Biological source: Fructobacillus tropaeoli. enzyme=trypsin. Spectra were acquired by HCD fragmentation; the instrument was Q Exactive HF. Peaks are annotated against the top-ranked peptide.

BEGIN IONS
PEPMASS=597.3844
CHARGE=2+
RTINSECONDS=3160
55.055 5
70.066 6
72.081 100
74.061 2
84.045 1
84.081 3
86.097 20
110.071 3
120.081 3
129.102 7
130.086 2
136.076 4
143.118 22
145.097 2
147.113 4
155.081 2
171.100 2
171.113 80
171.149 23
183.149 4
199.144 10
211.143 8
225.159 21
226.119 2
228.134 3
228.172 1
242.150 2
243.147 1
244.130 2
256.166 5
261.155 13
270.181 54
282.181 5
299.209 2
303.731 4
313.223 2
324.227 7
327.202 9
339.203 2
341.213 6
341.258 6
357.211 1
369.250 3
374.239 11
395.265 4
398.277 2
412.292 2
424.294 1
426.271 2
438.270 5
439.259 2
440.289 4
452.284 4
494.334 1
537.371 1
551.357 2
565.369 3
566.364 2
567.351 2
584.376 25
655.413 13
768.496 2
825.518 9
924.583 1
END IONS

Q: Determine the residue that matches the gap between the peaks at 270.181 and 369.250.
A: The step is 99.069; valine (V) has residue mass 99.068 and matches it.

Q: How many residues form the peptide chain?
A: 12 residues long.

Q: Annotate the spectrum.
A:
- y1+ +K, 147.113
- y2+ +N, 261.155
- y3+ +I, 374.239
- y5+ +PI, 584.376
- y6+ +A, 655.413
- y7+ +I, 768.496
- y8+ +G, 825.518
- y9+ +V, 924.583
- b2+ +VA, 171.113
- b3+ +V, 270.181
- b4+ +V, 369.250
- b5+ +G, 426.271
- y1-H2O+, 129.102
- y1-NH3+, 130.086
- y2-H2O+, 243.147
- y2-NH3+, 244.130
- y3-NH3+, 357.211
- y5-NH3+, 567.351
- a2+, 143.118
- a5+, 398.277
- int. VV-CO, 171.149
- int. PI-CO, 183.149
- int. VV, 199.144
- int. PI, 211.143
- int. IN, 228.134
- int. GIA, 242.150
- int. VVG, 256.166
- int. IAP, 282.181
- int. PII, 324.227
- int. AVVG, 327.202
- int. GIAP, 339.203
- int. IAPI, 395.265
- int. PIIN, 438.270
- P immonium, 70.066
- V immonium, 72.081
- K-NH3 immonium, 84.081
- L/I immonium, 86.097

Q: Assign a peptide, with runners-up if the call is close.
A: VAVVGIAPIINK (confident)

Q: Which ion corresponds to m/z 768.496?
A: m/z 768.496 represents y7+, namely the last 7 residues (IAPIINK), charge 1+.

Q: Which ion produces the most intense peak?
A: m/z 72.081 is assigned as V immonium, that is, the immonium ion of valine.

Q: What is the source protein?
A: Phosphate-binding protein (R53137_KAKDMLNK_00406, A0ABM9MQ46), residues 110 to 121; number of other genes with the same peptide: 1.

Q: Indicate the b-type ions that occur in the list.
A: b2, b3, b4 and b5.